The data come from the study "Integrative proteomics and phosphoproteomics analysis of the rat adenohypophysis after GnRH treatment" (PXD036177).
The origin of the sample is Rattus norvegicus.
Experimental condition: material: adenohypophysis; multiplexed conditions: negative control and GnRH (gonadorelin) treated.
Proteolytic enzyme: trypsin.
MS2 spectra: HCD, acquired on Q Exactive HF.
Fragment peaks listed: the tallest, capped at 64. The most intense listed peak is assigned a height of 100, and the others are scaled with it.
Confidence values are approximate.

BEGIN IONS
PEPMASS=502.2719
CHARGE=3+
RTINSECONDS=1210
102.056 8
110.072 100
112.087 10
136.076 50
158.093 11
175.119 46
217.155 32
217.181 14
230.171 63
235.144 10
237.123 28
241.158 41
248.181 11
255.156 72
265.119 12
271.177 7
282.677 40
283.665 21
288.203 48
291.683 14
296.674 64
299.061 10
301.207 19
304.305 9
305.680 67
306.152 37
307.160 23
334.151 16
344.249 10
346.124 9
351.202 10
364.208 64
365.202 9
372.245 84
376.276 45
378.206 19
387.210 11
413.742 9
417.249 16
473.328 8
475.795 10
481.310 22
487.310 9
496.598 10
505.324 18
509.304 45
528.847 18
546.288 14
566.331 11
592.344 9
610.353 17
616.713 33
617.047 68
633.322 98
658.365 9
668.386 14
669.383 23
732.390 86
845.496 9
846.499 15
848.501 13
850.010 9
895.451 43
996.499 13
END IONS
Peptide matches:
1. [+229.1629]-AAHTYVSEELR, near certain, 99%
Elemental formula: C63[13C]4H106N17[15N]O21 | Calculated monoisotopic mass: 1503.7884 Da | Precursor mass error: +3.6 ppm | Matched intensity: 62% | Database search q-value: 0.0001 | Protein: 1-aminocyclopropane-1-carboxylate synthase-like (Accs, F1LXH1) | Location: 1070-1080 | Species: Rattus norvegicus | Observed mass: 1503.794 Da
Ions assigned: H immonium = 110.072 | y5 = 633.322 | y6 = 732.390 | b2 = 372.245 | b3^2+ = 255.156 | b4^2+ = 305.680 | b4-H2O^2+ = 296.674 | cleaved tag = 230.171 | Y immonium = 136.076 | y2 = 288.203 | y1 = 175.119 | b3 = 509.304 | y7 = 895.451 | internal-TY-CO = 237.123 | a3 = 481.310 | b1 = 301.207 | b5-H2O^2+ = 378.206 | b4 = 610.353 | y3 = 417.249 | y4 = 546.288 | y8 = 996.499 | internal-TY = 265.119 | y1-NH3 = 158.093 | b5^2+ = 387.210 | prec-NH3^3+ = 496.598 | a2 = 344.249 | R-NH3 immonium = 112.087 | b4-H2O = 592.344 | internal-SEE = 346.124 | E immonium = 102.056 | y2-NH3 = 271.177